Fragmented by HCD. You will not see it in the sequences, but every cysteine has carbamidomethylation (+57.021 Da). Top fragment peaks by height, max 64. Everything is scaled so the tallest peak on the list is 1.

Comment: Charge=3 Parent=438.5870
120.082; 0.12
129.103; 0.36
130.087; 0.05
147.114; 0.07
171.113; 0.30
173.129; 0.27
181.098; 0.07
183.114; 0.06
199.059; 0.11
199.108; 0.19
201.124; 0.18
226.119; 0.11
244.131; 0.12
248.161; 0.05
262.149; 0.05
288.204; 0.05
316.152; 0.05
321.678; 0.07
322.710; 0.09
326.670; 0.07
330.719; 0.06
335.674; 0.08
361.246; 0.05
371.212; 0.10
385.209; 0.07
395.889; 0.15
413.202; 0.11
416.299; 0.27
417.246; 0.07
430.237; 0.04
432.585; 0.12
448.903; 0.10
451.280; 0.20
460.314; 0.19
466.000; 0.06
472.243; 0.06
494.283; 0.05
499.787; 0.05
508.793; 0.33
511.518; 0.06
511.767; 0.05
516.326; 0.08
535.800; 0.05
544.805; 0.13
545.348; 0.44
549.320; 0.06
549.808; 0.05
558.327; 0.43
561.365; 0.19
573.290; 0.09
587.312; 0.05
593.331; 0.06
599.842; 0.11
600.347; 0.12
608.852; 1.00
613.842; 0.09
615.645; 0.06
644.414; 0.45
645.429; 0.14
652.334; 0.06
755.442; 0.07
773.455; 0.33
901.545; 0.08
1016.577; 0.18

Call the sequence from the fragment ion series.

Given a precursor m/z of 438.5870 and a charge of 3+, the neutral mass equals 1312.739 Da.

y-ion series, C-terminus onward, starting at 19.018 (water plus a proton):
y1 147.114: +128.096 = K
y3 416.299: +269.185 = a gap that may be L/I + R (this step gives no order)
y4 545.348: +129.049 = E
y5 644.414: +99.066 = V
y6 773.455: +129.041 = E
y7 901.545: +128.090 = K
y8 1016.577: +115.032 = D
Remaining mass between the last y ion and MH+: 297.17 = an unresolved gap

b ladder, read from the N-terminal end, beginning with a proton (1.007):
b2 199.108: +198.101 = a gap that may be P + T (this step gives no order)
b4 413.202: +214.094 = a gap that may be D + V (this step gives no order)

From b 199.108, y 1016.577 and the neutral mass: 99.07 = V

These steps get as far as {198.101}VDKEVE{269.185}K, leaving the gaps open.

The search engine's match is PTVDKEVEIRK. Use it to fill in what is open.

198.101: PT, 198.100 by calculation
269.185: IR, 269.185 by calculation
Total: 1312.735 Da calculated, 1312.739 Da from the precursor.

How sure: 99%
Peak assignments: 147.114 -> y1; 416.299 -> y3; 545.348 -> y4; 644.414 -> y5; 322.710 -> y5++; 773.455 -> y6; 901.545 -> y7; 451.280 -> y7++; 1016.577 -> y8; 508.793 -> y8++; 558.327 -> y9++; 608.852 -> y10++; 199.108 -> b2; 413.202 -> b4; 335.674 -> b6++; 385.209 -> b7++; 129.103 -> y1-H2O; 130.087 -> y1-NH3; 755.442 -> y6-H2O; 499.787 -> y8-H2O++; 549.320 -> y9-H2O++; 599.842 -> y10-H2O++; 181.098 -> b2-H2O; 262.149 -> b5-H2O++; 652.334 -> b6-H2O; 326.670 -> b6-H2O++; 171.113 -> a2; 432.585 -> p-H2O+++; 173.129 -> internal TV-CO; 183.114 -> internal TV-H2O; 201.124 -> internal TV; 244.131 -> internal DK; 316.152 -> internal TVD; 472.243 -> internal VDKE; 600.347 -> y10-H2O++ 13C